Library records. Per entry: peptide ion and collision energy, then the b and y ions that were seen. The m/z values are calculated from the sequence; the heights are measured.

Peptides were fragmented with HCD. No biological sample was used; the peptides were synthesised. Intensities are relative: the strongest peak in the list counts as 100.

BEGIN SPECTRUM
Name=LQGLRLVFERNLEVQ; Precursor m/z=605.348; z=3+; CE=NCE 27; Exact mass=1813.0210
1) 147.076(38) "y1+"
2) 242.150(7) "b2+"
3) 246.145(11) "y2+"
4) 390.758(1) "b7++"
5) 663.886(2) "b11++"
6) 720.428(9) "b12++"
7) 758.436(1) "y12++"
8) 784.949(100) "b13++"
9) 786.946(38) "y13++"
10) 834.483(82) "b14++"
11) 850.976(9) "y14++"
12) 1034.526(2) "y8+"
END SPECTRUM

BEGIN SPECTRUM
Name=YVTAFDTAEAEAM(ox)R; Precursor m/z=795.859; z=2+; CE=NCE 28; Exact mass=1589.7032
1) 175.119(8) "y1+"
2) 263.139(100) "b2+"
3) 322.154(6) "y2+"
4) 364.187(54) "b3+"
5) 393.191(21) "y3+"
6) 435.224(13) "b4+"
7) 447.703(2) "y8++"
8) 522.234(20) "y4+"
9) 578.751(10) "y10++"
10) 582.292(8) "b5+"
11) 593.271(40) "y5+"
12) 614.269(1) "y11++"
13) 664.793(7) "y12++"
14) 697.319(6) "b6+"
15) 714.327(1) "y13++"
16) 722.314(46) "y6+"
17) 793.351(44) "y7+"
18) 798.367(3) "b7+"
19) 869.404(2) "b8+"
20) 894.399(51) "y8+"
21) 998.447(2) "b9+"
22) 1009.425(86) "y9+"
23) 1156.494(78) "y10+"
24) 1227.531(35) "y11+"
25) 1328.579(59) "y12+"
26) 1427.647(1) "y13+"
END SPECTRUM

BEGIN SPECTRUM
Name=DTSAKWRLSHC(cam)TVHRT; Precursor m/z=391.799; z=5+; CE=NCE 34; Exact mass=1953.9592
1) 120.066(21) "y1+"
2) 207.116(22) "y3++"
3) 217.082(12) "b2+"
4) 256.651(6) "y4++"
5) 258.462(1) "y6+++"
6) 276.167(24) "y2+"
7) 304.149(7) "y7+++"
8) 307.174(5) "y5++"
9) 320.175(1) "b8+++"
10) 387.190(31) "y6++"
11) 394.872(3) "b10+++"
12) 413.226(100) "y3+"
13) 422.888(3) "y10+++"
14) 423.217(5) "b7++"
15) 455.719(14) "y7++"
16) 484.914(34) "y11+++"
17) 499.235(4) "y8++"
18) 512.294(45) "y4+"
19) 523.275(2) "b9++"
20) 527.612(26) "y12+++"
21) 551.291(16) "y13+++"
22) 555.777(3) "y9++"
23) 580.302(9) "y14+++"
24) 591.804(2) "b10++"
25) 613.342(30) "y5+"
26) 633.828(5) "y10++"
27) 726.867(22) "y11++"
28) 773.372(15) "y6+"
29) 790.915(2) "y12++"
END SPECTRUM

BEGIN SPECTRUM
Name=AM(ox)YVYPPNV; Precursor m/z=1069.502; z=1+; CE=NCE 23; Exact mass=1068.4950
1) 382.143(3) "b3+"
2) 426.235(100) "y4+"
3) 481.212(6) "b4+"
4) 589.298(16) "y5+"
5) 644.275(8) "b5+"
6) 741.328(4) "b6+"
7) 851.430(1) "y7+"
8) 952.423(1) "b8+"
END SPECTRUM

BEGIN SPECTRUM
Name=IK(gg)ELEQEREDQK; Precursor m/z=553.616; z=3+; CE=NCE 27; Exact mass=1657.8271
1) 147.113(6) "y1+"
2) 275.171(33) "y2+"
3) 338.175(1) "y5++"
4) 356.229(8) "b2+"
5) 390.198(2) "y3+"
6) 466.725(4) "y7++"
7) 485.272(6) "b3+"
8) 531.247(3) "y8++"
9) 570.804(2) "b8++"
10) 587.789(11) "y9++"
11) 598.356(4) "b4+"
12) 635.325(3) "b9++"
13) 652.310(63) "y10++"
14) 675.342(2) "y5+"
15) 692.839(100) "b10++"
16) 727.398(3) "b5+"
17) 756.868(9) "b11++"
18) 773.379(47) "y11++"
19) 804.385(1) "y6+"
20) 855.457(1) "b6+"
21) 932.443(1) "y7+"
22) 984.500(1) "b7+"
END SPECTRUM

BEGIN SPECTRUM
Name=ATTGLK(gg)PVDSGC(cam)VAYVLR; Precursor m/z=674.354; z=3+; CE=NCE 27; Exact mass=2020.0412
1) 173.092(17) "b2+"
2) 175.119(11) "y1+"
3) 288.203(11) "y2+"
4) 331.161(6) "b4+"
5) 387.271(15) "y3+"
6) 440.739(9) "y7++"
7) 444.245(7) "b5+"
8) 542.785(3) "b10++"
9) 550.335(44) "y4+"
10) 621.372(100) "y5+"
11) 668.340(47) "y12++"
12) 686.383(19) "b6+"
13) 720.440(44) "y6+"
14) 789.409(56) "y13++"
15) 845.951(5) "y14++"
16) 874.462(11) "y15++"
17) 880.471(23) "y7+"
18) 924.985(19) "y16++"
19) 937.492(22) "y8+"
20) 1024.524(19) "y9+"
21) 1139.551(24) "y10+"
22) 1141.585(5) "b11+"
23) 1238.620(4) "y11+"
24) 1301.615(5) "b12+"
25) 1335.673(48) "y12+"
END SPECTRUM

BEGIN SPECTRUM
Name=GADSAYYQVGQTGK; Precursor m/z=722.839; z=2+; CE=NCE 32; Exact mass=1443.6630
1) 129.066(24) "b2+"
2) 147.113(10) "y1+"
3) 204.134(17) "y2+"
4) 244.093(27) "b3+"
5) 305.182(35) "y3+"
6) 331.125(19) "b4+"
7) 402.162(31) "b5+"
8) 433.241(8) "y4+"
9) 490.262(76) "y5+"
10) 522.261(2) "y9++"
11) 565.225(12) "b6+"
12) 589.330(55) "y6+"
13) 717.389(38) "y7+"
14) 728.289(4) "b7+"
15) 856.347(2) "b8+"
16) 880.452(100) "y8+"
17) 955.416(2) "b9+"
18) 1043.516(83) "y9+"
19) 1114.553(22) "y10+"
20) 1201.585(13) "y11+"
21) 1316.612(4) "y12+"
END SPECTRUM

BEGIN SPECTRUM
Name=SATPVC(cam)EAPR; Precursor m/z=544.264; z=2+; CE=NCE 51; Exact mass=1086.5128
1) 159.076(100) "b2+"
2) 175.119(83) "y1+"
3) 272.172(60) "y2+"
4) 343.209(81) "y3+"
5) 472.251(28) "y4+"
6) 632.282(91) "y5+"
7) 731.350(55) "y6+"
8) 828.403(28) "y7+"
END SPECTRUM

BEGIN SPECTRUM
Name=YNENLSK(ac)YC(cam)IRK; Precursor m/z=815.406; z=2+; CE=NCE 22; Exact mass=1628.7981
1) 147.113(8) "y1+"
2) 278.114(22) "b2+"
3) 303.214(24) "y2+"
4) 407.156(8) "b3+"
5) 521.199(13) "b4+"
6) 576.329(34) "y4+"
7) 612.332(31) "y9++"
8) 634.283(40) "b5+"
9) 676.853(66) "y10++"
10) 721.315(7) "b6+"
11) 733.875(41) "y11++"
12) 739.392(66) "y5+"
13) 742.354(10) "b11++"
14) 891.421(7) "b7+"
15) 909.497(25) "y6+"
16) 996.530(100) "y7+"
17) 1109.614(35) "y8+"
18) 1223.656(33) "y9+"
19) 1352.699(13) "y10+"
END SPECTRUM

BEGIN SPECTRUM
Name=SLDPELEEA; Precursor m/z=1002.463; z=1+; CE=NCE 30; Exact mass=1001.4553
1) 201.123(14) "b2+"
2) 219.098(13) "y2+"
3) 316.150(40) "b3+"
4) 348.140(7) "y3+"
5) 413.203(13) "b4+"
6) 461.224(16) "y4+"
7) 542.246(52) "b5+"
8) 655.330(68) "b6+"
9) 687.320(100) "y6+"
10) 784.372(43) "b7+"
11) 913.415(22) "b8+"
END SPECTRUM

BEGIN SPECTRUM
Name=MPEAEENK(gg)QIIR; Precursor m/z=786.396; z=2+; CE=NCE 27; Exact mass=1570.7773
1) 175.119(21) "y1+"
2) 229.101(6) "b2+"
3) 288.203(11) "y2+"
4) 358.143(17) "b3+"
5) 401.287(5) "y3+"
6) 429.180(8) "b4+"
7) 529.346(11) "y4+"
8) 558.223(5) "b5+"
9) 607.828(6) "y9++"
10) 672.349(7) "y10++"
11) 720.876(100) "y11++"
12) 771.484(7) "y5+"
13) 885.526(17) "y6+"
14) 1014.569(22) "y7+"
15) 1143.612(27) "y8+"
16) 1214.649(34) "y9+"
17) 1343.691(20) "y10+"
18) 1397.673(6) "b11+"
19) 1440.744(11) "y11+"
END SPECTRUM

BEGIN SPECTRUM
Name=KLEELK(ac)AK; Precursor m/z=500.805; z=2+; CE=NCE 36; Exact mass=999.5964
1) 147.113(20) "y1+"
2) 218.150(25) "y2+"
3) 242.186(13) "b2+"
4) 371.229(5) "b3+"
5) 388.255(51) "y3+"
6) 500.271(3) "b4+"
7) 501.340(33) "y4+"
8) 613.356(13) "b5+"
9) 630.382(52) "y5+"
10) 759.425(100) "y6+"
11) 783.461(5) "b6+"
12) 854.498(7) "b7+"
13) 872.509(93) "y7+"
END SPECTRUM